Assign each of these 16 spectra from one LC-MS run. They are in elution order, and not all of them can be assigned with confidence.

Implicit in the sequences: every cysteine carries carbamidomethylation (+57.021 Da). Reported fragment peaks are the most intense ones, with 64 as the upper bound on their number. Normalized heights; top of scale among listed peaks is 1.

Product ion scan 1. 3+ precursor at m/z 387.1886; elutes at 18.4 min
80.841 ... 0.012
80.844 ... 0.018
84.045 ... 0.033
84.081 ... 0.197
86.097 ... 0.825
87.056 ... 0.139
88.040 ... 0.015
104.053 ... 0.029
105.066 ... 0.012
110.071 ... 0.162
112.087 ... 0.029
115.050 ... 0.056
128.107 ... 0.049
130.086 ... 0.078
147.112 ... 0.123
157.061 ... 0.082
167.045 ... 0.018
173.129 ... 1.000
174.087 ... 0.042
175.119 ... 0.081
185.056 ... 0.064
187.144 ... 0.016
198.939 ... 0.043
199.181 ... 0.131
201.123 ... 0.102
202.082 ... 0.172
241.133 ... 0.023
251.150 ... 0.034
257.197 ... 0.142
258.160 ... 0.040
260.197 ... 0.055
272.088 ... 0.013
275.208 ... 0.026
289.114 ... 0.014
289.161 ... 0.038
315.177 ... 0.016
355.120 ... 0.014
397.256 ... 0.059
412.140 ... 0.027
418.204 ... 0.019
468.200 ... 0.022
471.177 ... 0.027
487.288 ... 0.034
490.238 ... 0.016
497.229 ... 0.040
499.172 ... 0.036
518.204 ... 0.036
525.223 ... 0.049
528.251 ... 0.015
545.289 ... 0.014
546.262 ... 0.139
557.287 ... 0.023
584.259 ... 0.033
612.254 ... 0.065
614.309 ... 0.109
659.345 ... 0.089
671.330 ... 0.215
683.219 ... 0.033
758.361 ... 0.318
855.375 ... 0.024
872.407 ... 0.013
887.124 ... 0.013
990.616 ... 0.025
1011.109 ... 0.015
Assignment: SLSNSGGCHLK
Probability: 99%
Peak identities: 84.081 K-NH3 immonium, 86.097 L/I immonium, 87.056 N immonium, 110.071 H immonium, 115.050 int GG, 130.086 y1-NH3, 147.112 y1, 173.129 a2, 174.087 int SN-CO, 201.123 b2, 202.082 int SN, 251.150 int HL, 260.197 y2, 289.114 int SNS, 355.120 int GCH, 397.256 y3, 412.140 int GGCH, 468.200 int GCHL, 557.287 y4, 614.309 y5, 671.330 y6, 758.361 y7, 855.375 y8-NH3, 872.407 y8

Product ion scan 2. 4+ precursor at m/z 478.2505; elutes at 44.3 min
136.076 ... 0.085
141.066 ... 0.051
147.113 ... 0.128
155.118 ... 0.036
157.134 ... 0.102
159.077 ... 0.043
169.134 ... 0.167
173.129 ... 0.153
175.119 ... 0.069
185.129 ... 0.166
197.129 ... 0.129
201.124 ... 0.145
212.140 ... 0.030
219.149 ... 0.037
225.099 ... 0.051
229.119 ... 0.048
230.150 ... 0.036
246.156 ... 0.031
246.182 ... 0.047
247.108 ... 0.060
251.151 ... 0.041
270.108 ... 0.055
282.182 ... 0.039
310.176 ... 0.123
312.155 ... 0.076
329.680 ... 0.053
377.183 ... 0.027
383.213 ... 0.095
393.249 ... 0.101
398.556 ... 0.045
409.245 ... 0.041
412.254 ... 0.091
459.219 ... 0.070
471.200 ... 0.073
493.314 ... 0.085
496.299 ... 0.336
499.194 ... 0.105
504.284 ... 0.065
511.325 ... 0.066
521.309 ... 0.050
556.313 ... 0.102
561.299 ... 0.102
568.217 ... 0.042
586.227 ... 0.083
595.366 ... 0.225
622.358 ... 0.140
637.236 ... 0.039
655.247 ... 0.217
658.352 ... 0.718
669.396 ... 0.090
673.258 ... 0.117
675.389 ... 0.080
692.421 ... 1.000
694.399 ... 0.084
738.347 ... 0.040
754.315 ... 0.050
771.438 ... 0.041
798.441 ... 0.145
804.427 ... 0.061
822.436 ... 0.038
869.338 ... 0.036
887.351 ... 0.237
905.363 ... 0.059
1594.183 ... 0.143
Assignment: EYSHSSVDLTVPVLHAR
Probability: 90%
Organism: Schistosoma mansoni
Peak identities: 136.076 Y immonium, 175.119 y1, 246.156 y2, 383.213 y3, 496.299 y4, 499.194 b4-H2O, 586.227 b5-H2O, 595.366 y5, 673.258 b6-H2O, 675.389 y6-NH3, 692.421 y6, 887.351 b8-H2O, 905.363 b8

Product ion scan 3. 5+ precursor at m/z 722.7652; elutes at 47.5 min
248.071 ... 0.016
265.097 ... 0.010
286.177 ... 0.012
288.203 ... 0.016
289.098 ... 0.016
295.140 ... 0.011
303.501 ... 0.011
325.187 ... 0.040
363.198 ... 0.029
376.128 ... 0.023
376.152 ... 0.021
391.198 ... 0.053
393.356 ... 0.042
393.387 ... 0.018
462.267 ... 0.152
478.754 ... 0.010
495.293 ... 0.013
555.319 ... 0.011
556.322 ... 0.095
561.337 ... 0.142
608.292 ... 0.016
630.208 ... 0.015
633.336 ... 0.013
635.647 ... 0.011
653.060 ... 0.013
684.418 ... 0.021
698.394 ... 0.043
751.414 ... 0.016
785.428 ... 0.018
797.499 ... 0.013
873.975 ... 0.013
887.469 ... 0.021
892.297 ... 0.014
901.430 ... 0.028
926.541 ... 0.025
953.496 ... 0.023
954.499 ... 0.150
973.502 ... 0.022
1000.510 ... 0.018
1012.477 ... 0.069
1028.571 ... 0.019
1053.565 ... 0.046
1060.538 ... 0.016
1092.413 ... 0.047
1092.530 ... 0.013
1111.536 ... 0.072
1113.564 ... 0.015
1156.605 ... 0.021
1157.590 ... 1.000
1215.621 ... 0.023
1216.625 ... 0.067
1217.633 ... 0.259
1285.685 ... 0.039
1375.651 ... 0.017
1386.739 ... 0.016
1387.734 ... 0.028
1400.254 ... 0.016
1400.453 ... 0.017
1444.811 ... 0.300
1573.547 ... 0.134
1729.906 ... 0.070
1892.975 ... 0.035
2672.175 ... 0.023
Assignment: LTQTALVHYTDVSCQYTELTKPSSTSHVVTSR
Probability: 90%
Peak identities: 248.071 int SC, 286.177 int TAL, 289.098 int CQ, 325.187 b3-H2O, 363.198 y3, 376.128 int SCQ, 462.267 y4, 561.337 y5, 698.394 y6, 785.428 y7, 973.502 y9, 1060.538 y10, 1157.590 y11, 1285.685 y12, 1386.739 y13, 1729.906 y16, 1892.975 y17

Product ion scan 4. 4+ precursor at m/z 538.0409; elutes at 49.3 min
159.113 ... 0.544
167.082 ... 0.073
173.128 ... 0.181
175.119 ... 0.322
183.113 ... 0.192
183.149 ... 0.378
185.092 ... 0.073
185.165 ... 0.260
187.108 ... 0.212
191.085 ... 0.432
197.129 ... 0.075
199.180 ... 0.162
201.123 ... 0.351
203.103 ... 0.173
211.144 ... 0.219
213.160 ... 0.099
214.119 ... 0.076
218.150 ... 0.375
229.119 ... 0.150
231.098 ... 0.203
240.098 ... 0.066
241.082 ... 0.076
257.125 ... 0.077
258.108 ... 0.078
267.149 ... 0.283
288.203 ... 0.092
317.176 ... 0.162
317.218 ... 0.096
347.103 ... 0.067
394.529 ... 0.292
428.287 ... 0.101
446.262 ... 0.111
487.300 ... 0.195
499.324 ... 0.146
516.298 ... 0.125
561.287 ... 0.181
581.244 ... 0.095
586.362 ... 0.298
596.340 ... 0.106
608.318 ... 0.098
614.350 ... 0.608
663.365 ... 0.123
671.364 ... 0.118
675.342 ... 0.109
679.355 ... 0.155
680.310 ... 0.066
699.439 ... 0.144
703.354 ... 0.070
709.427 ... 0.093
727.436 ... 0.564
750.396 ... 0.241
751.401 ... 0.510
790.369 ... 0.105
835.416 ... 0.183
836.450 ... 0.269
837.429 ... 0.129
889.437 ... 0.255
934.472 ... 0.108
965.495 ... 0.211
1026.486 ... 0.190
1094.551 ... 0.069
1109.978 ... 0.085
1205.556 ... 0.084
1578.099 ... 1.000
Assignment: KLIDSGIVTEQEFKDEVAK
Probability: 90%
Organism: Schistosoma mansoni
Peak identities: 159.113 y3^2, 201.123 y2-NH3, 218.150 y2, 317.218 y3, 446.262 y4, 561.287 y5, 596.340 b6-H2O, 614.350 b6, 699.439 a7, 709.427 b7-H2O, 727.436 b7, 836.450 y7, 889.437 y16-NH3^2, 965.495 y8
Further peaks fit a co-eluting peptide: HRDGDVVGDFPMLR, 3+, precursor 538.60. Ions: 175.119 y1, 288.203 y2, 516.298 y4, 581.244 b5, 663.365 y5, 680.310 b6, 835.416 y7

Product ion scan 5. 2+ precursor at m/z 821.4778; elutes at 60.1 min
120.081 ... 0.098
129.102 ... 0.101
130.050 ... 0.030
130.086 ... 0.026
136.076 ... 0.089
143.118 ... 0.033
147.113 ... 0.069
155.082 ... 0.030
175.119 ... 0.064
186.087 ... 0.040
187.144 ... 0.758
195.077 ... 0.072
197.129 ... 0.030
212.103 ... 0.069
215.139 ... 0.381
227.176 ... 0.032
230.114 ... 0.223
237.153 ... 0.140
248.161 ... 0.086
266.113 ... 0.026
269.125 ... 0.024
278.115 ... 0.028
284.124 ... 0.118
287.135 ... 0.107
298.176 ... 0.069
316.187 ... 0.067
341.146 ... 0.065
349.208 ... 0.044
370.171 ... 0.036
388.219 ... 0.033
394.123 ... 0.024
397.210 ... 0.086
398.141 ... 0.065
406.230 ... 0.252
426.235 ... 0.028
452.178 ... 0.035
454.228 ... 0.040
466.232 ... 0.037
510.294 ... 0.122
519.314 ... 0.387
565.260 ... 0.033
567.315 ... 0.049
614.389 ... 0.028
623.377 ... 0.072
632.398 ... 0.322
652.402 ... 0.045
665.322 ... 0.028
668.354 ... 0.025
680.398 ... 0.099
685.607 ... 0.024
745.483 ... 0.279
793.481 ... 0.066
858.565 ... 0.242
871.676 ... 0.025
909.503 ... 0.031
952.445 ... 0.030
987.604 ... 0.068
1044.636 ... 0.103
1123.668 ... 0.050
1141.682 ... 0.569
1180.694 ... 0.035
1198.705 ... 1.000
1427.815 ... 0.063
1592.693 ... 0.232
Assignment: TITQGPGELLIIGTTK
Probability: 99%
Peak identities: 129.102 y1-H2O, 130.086 y1-NH3, 147.113 y1, 155.082 int GP, 186.087 int QG, 187.144 a2, 197.129 b2-H2O, 212.103 int GPG, 215.139 b2, 227.176 int LL, 230.114 int TQ, 248.161 y2, 266.113 int PGE-H2O, 269.125 int TQG-H2O, 284.124 int PGE, 287.135 int TQG, 298.176 b3-H2O, 316.187 b3, 341.146 int GPGE, 349.208 y3, 388.219 y4-H2O, 397.210 int PGEL, 406.230 y4, 426.235 b4-H2O, 510.294 int PGELL, 519.314 y5, 614.389 y6-H2O, 623.377 int PGELLI, 632.398 y6, 745.483 y7, 858.565 y8, 987.604 y9, 1044.636 y10, 1123.668 y11-H2O, 1141.682 y11, 1180.694 y12-H2O, 1198.705 y12, 1427.815 y14

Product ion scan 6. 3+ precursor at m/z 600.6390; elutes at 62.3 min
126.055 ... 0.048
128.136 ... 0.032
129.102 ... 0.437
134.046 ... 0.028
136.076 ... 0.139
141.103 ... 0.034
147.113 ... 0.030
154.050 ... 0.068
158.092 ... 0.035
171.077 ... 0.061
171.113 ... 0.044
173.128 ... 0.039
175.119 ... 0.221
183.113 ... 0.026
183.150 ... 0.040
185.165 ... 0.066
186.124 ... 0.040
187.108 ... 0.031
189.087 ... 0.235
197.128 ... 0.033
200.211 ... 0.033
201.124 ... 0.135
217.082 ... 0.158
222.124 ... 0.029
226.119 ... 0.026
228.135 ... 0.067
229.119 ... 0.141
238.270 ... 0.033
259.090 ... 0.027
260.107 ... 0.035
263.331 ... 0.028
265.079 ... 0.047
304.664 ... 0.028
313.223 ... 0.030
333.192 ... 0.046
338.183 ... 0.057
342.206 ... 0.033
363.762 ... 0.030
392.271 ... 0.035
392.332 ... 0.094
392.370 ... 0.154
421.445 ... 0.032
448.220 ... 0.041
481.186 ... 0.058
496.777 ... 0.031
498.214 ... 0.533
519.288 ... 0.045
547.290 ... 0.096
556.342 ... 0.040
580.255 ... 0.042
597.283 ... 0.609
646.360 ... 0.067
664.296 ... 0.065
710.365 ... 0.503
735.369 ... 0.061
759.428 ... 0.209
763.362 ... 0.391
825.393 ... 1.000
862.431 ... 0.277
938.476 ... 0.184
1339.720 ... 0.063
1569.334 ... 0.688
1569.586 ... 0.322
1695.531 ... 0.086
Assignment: SEFGKDVVIDLVCYR
Probability: 99%
Organism: Schistosoma mansoni
Peak identities: 136.076 Y immonium, 158.092 y1-NH3, 175.119 y1, 186.124 int GK, 189.087 a2, 201.124 int ID-CO, 217.082 b2, 229.119 int ID, 260.107 int VC, 333.192 int FGK, 338.183 y2, 342.206 int IDL, 448.220 int FGKD, 481.186 y3-NH3, 498.214 y3, 580.255 y4-NH3, 597.283 y4, 664.296 b6, 710.365 y5, 735.369 a7, 763.362 b7, 825.393 y6, 862.431 b8, 938.476 y7

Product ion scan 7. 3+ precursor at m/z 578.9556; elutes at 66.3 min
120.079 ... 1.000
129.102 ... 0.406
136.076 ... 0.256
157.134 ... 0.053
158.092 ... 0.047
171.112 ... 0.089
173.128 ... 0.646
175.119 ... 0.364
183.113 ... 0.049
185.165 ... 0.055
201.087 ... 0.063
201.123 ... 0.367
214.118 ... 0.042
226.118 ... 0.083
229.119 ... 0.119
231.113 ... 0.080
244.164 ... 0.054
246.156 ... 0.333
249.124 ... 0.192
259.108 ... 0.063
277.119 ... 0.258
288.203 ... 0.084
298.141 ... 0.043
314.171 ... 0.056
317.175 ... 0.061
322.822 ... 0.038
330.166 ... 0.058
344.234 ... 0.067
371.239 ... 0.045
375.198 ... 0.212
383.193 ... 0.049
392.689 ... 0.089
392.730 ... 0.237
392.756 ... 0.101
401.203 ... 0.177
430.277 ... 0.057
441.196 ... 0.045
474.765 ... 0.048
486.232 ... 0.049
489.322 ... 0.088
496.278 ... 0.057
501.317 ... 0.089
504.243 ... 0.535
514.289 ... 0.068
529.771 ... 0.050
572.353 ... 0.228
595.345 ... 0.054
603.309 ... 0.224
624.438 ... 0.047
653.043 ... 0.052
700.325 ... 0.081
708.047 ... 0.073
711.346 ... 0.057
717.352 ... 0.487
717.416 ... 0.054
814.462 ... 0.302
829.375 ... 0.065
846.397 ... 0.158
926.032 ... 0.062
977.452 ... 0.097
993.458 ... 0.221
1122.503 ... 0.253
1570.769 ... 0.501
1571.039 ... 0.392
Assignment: SLEALVEFENVEEAR
Probability: 99%
Organism: Schistosoma mansoni
Peak identities: 120.079 F immonium, 158.092 y1-NH3, 173.128 a2, 175.119 y1, 183.113 b2-H2O, 201.087 int EA, 201.123 b2, 214.118 int NV, 229.119 int VE, 246.156 y2, 249.124 int EF-CO, 259.108 int EF-H2O, 277.119 int EF, 314.171 int LEA, 330.166 b3, 375.198 y3, 383.193 b4-H2O, 401.203 b4, 486.232 y4-H2O, 496.278 b5-H2O, 504.243 y4, 514.289 b5, 595.345 b6-H2O, 603.309 y5, 700.325 y6-NH3, 717.352 y6, 829.375 y7-NH3, 846.397 y7, 993.458 y8, 1122.503 y9

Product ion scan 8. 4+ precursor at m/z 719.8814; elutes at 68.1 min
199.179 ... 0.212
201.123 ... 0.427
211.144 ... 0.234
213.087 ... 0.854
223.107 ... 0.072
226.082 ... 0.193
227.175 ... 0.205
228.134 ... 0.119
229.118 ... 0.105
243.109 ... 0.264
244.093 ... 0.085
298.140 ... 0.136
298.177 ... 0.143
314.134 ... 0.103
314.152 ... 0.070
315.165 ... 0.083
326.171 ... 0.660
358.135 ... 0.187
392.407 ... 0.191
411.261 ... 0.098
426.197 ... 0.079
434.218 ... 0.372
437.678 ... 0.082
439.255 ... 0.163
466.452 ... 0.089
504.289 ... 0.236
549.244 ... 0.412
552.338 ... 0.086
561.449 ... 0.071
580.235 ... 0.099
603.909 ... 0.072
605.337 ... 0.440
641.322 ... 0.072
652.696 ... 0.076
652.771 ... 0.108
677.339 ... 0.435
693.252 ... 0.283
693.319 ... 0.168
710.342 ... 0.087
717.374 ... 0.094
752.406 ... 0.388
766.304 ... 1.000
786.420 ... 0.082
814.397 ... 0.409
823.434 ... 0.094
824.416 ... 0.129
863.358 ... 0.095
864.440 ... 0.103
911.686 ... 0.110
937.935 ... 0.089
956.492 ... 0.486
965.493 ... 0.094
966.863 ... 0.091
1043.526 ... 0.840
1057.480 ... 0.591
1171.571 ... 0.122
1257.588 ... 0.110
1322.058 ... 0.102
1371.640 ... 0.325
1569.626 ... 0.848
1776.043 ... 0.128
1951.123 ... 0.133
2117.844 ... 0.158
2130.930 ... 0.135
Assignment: GLNQDISLPDIILLNSLNEHKDCVR
Probability: 90%
Organism: Schistosoma mansoni
Peak identities: 298.177 int SLP, 315.165 int LNS, 326.171 int LPD, 358.135 int NQD, 411.261 int ISLP, 434.218 y3, 439.255 int LPDI, 549.244 y4, 552.338 int PDIIL, 641.322 b6, 677.339 y5, 710.342 b7-H2O, 814.397 y6, 823.434 b8-H2O, 824.416 b8-NH3, 1057.480 y8, 1257.588 y10, 1371.640 y11

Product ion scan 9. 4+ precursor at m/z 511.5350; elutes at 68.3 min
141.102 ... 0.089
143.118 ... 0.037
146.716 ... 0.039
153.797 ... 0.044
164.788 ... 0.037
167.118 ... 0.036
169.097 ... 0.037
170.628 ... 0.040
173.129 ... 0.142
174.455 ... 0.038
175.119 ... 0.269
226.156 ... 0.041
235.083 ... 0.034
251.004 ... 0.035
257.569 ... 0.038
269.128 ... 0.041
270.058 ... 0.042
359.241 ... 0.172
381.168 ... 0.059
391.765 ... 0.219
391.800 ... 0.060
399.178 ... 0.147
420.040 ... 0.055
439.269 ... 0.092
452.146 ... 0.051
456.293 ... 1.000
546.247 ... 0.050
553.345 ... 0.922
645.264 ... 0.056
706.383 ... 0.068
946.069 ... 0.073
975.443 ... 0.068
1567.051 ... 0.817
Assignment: FNHFLGKFDLTGIPPALR
Probability: 90%
Organism: Schistosoma mansoni
Peak identities: 141.102 int PA-CO, 169.097 int PA, 175.119 y1, 359.241 y3, 381.168 b3-H2O, 399.178 b3, 439.269 y4-NH3, 456.293 y4, 546.247 b4, 553.345 y5

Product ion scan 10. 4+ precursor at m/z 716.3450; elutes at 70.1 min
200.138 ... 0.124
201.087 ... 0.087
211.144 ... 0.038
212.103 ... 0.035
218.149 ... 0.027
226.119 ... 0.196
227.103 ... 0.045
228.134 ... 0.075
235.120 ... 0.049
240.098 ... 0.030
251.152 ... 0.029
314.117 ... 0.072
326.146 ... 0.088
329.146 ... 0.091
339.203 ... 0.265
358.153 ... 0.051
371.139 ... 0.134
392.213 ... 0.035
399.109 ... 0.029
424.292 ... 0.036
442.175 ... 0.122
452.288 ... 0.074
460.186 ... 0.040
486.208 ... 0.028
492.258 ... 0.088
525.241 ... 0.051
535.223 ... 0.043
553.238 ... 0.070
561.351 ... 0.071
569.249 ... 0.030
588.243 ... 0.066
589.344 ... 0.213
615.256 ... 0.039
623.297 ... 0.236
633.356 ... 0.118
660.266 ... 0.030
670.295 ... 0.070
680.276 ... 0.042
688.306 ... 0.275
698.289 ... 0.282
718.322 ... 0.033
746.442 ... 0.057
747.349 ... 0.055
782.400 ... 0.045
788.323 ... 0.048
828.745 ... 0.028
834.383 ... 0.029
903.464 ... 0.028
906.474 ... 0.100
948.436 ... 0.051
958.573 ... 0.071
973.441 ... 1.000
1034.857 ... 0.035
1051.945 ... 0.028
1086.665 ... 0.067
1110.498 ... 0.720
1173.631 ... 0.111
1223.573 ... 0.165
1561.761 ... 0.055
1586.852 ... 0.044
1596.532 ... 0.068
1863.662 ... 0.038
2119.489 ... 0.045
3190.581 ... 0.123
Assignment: EAMGAAEQWLDVPQLIHPEEMTNPR
Probability: 90%
Peak identities: 201.087 b2, 314.117 b3-H2O, 329.146 int AEQ, 339.203 int PQL, 371.139 b4-H2O, 442.175 b5-H2O, 452.288 int PQLI, 460.186 b5, 589.344 int PQLIH, 660.266 b7, 747.349 y6, 788.323 b8, 973.441 y8, 1110.498 y9, 1223.573 y10
Further peaks fit a co-eluting peptide: HGPSLMPGGNPEAWPHIKPIFQAIAAK, 4+, precursor 716.88. Ions: 218.149 y2, 492.258 b5, 623.297 b6, 948.436 b10, 958.573 y9, 1086.665 y10

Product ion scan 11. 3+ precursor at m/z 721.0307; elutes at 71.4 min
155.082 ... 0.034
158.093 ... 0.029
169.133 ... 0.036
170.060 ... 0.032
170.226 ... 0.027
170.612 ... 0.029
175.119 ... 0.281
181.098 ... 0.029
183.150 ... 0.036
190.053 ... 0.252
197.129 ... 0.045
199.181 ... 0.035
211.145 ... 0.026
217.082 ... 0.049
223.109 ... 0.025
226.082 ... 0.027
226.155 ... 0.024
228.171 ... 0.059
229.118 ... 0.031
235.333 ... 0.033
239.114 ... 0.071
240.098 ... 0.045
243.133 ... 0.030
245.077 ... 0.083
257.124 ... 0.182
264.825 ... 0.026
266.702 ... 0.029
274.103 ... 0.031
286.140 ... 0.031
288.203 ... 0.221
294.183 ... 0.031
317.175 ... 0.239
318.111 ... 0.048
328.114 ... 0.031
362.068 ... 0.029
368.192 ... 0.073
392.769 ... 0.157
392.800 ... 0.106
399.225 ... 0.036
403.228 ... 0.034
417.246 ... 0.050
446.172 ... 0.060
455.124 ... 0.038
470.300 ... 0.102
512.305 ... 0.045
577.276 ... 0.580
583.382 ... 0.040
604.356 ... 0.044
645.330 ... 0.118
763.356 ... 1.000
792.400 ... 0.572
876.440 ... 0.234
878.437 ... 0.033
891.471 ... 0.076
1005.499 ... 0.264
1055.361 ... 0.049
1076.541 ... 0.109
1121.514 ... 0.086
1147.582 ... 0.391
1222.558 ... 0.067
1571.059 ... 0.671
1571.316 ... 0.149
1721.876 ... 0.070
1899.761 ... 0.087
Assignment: VKEIILDETDELWCELR
Probability: 99%
Peak identities: 158.093 y1-NH3, 175.119 y1, 211.145 b2-NH3, 228.171 b2, 288.203 y2, 417.246 y3, 470.300 b4, 577.276 y4, 583.382 b5, 763.356 y5, 876.440 y6

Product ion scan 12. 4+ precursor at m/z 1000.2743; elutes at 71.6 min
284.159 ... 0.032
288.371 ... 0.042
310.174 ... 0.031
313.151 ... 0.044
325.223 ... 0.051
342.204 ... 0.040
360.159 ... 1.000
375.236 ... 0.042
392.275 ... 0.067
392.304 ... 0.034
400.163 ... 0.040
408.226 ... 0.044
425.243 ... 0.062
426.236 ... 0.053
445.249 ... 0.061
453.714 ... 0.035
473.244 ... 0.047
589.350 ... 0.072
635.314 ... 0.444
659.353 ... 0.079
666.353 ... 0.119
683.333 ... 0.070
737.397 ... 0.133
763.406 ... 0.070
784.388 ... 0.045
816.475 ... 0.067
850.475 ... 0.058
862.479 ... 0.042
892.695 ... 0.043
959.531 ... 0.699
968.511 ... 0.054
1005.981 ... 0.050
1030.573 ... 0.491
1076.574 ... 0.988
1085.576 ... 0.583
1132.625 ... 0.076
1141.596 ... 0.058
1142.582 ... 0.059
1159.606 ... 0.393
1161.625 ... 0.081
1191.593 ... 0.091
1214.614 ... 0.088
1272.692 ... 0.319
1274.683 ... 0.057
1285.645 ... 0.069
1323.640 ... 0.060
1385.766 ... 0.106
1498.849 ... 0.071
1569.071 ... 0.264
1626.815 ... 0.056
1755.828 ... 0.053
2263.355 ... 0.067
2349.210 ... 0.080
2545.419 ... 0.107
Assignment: MIDLPQSIEQTKLECNLTNDGVLLLEAPVKPNNYK
Probability: 90%
Organism: Schistosoma mansoni
Peak identities: 310.174 y2, 313.151 int PQS, 325.223 int PVK, 342.204 int IDL, 360.159 b3, 426.236 int LPQS, 445.249 a4, 473.244 b4, 635.314 y5, 683.333 int PQSIEQ, 763.406 y6, 862.479 y7, 959.531 y8, 1030.573 y9, 1141.596 y10-H2O, 1142.582 y10-NH3, 1159.606 y10, 1272.692 y11, 1385.766 y12, 1498.849 y13, 1626.815 b14
Further peaks fit a co-eluting peptide: STVTGIEM[+15.9949]FHQLLDQAEPGDQVGILMR, 3+, precursor 1001.16. Ions: 589.350 y5, 816.475 y7, 1085.576 y10, 1214.614 y11

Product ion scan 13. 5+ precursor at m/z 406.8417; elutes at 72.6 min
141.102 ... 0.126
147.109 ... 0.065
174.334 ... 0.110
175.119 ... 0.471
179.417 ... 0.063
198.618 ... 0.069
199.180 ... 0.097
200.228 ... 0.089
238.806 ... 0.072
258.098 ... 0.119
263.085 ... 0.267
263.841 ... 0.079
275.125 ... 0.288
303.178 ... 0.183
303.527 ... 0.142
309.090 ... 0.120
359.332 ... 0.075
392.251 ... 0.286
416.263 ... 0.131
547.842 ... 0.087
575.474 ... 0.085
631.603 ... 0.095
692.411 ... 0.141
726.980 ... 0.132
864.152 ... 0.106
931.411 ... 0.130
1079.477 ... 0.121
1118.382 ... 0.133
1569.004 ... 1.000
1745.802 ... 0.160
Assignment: HHGKTPAQVLLRYLIQR
Probability: 90%
Organism: Schistosoma mansoni
Peak identities: 175.119 y1, 275.125 b2, 303.178 y2, 416.263 y3, 692.411 y5

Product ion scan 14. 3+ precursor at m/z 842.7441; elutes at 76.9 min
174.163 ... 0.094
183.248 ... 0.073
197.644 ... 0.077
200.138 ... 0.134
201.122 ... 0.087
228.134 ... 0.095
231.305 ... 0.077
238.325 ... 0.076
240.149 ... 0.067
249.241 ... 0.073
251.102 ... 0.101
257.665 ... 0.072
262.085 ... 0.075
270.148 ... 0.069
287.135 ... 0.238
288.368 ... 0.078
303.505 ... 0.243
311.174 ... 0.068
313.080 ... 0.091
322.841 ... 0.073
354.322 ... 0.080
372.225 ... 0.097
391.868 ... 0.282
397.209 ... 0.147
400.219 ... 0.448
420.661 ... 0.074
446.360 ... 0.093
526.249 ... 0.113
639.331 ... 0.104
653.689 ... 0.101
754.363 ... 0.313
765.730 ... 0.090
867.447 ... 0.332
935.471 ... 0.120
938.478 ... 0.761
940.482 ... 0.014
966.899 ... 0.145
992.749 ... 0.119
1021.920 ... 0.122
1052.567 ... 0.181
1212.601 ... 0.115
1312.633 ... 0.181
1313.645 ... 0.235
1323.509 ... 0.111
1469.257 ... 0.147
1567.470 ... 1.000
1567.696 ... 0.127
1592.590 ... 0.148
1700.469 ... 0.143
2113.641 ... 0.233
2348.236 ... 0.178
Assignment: TANIIATEDEGVTCLALDLESYK
Probability: 90%
Organism: Schistosoma mansoni
Peak identities: 287.135 b3, 372.225 a4, 397.209 y3, 400.219 b4, 526.249 y4, 639.331 y5, 754.363 y6, 867.447 y7, 938.478 y8, 1312.633 y11, 1313.645 y11 iso1

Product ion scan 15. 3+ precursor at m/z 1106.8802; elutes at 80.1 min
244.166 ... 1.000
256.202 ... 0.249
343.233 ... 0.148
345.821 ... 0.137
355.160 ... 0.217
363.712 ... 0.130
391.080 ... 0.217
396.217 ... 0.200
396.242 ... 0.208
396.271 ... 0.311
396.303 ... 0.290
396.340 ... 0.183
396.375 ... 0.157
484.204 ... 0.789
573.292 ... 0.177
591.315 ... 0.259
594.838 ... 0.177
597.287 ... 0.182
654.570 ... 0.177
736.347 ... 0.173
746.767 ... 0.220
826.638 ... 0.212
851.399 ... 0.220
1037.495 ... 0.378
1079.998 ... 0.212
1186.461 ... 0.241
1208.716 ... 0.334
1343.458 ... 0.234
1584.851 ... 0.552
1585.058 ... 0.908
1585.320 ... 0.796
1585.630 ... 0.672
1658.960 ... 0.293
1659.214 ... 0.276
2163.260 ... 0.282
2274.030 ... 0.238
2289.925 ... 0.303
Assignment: GETVNETSIAESLPEQEILIQSVMETM[+15.9949]VPK
Probability: 55%
Peak identities: 244.166 y2, 343.233 y3, 355.160 int PEQ, 484.204 b5-NH3, 591.315 y5, 597.287 int PEQEI, 851.399 y7, 1037.495 y9

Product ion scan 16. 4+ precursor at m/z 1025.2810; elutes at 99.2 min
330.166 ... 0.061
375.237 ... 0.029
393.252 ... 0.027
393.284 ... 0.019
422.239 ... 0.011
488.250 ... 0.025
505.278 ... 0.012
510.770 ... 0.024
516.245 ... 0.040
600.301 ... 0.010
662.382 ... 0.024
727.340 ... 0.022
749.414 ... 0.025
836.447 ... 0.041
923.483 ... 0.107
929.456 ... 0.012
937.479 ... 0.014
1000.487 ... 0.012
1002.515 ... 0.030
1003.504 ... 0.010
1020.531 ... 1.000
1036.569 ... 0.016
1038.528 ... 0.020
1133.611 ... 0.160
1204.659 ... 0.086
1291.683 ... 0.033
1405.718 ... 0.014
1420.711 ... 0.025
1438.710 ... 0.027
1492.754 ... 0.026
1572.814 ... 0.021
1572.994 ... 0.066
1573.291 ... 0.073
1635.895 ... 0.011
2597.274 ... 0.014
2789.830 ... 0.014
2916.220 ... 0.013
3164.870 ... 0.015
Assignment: TIDWPNPLTLSEAILSEQAAIAEAASNSALPSSSSSILSR
Probability: 90%
Organism: Schistosoma mansoni
Peak identities: 330.166 b3, 375.237 y3, 422.239 int PNPL, 488.250 a4, 510.770 y10^2, 516.245 b4, 662.382 y6, 727.340 b6, 749.414 y7, 836.447 y8, 923.483 y9, 937.479 b8, 1002.515 y10-H2O, 1003.504 y10-NH3, 1020.531 y10, 1038.528 b9, 1133.611 y11, 1204.659 y12, 1291.683 y13, 1405.718 y14, 1420.711 b13-H2O, 1438.710 b13, 1492.754 y15, 1572.814 y32-NH3^2

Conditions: The specimen is from Schistosoma mansoni. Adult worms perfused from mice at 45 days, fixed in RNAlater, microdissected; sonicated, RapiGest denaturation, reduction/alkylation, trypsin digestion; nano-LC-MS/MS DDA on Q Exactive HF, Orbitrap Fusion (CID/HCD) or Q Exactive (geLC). Sample details: material: esophageal fragment; time: adult, 45 days after mouse infection. Cleavage enzyme: trypsin.